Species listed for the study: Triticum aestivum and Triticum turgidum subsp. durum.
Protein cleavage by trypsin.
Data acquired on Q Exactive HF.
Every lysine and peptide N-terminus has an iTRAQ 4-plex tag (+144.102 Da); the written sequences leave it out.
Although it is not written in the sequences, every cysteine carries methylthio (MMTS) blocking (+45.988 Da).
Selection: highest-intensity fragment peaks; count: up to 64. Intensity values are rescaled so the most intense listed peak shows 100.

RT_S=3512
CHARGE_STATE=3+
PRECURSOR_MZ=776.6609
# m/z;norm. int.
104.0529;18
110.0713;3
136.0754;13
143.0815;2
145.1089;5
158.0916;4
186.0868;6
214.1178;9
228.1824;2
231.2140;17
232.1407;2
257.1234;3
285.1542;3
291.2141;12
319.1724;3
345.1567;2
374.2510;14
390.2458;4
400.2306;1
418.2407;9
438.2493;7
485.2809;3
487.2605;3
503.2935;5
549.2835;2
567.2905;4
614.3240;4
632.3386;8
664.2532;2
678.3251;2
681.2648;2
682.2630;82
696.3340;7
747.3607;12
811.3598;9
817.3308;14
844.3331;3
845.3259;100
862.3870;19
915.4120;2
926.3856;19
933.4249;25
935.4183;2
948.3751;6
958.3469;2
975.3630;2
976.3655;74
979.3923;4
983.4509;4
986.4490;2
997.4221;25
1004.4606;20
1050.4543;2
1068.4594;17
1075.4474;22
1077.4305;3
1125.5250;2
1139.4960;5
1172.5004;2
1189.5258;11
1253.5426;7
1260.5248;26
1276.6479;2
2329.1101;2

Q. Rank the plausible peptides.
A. SSVCDYMVNAAADDEEM[+15.9949]K (prob. 99%)

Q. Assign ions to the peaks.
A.
y1	291.2141
y2	438.2493
y3	567.2905
y4	696.3340
y5	811.3598
y6	926.3856
y7	997.4221
y8	1068.4594
y9	1139.4960
y10	1253.5426
b1	232.1407
b2	319.1724
b3	418.2407
b5	682.2630
b6	845.3259
b7	976.3655
b10	1260.5248
y2-CH4SO	374.2510
y3-CH4SO	503.2935
y3-H2O	549.2835
y4-CH4SO	632.3386
y4-H2O	678.3251
y5-CH4SO	747.3607
y6-CH4SO	862.3870
y7-CH4SO	933.4249
y8-CH4SO	1004.4606
y8-H2O	1050.4543
b3-H2O	400.2306
b5-H2O	664.2532
b7-H2O	958.3469
a3	390.2458
a6	817.3308
a7	948.3751
AA internal	143.0815
NA-CO internal	158.0916
NA internal	186.0868
VN internal	214.1178
NAA internal	257.1234
VNA internal	285.1542
MVN internal	345.1567
imm(M)	104.0529
imm(Y)	136.0754
cleaved tag	145.1089

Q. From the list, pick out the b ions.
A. b1, b2, b3, b5, b6, b7 and b10.

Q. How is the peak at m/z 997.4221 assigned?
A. Ion: y7. m/z: 997.4221. Corresponds to the last 7 residues (ADDEEMK), charge 1+.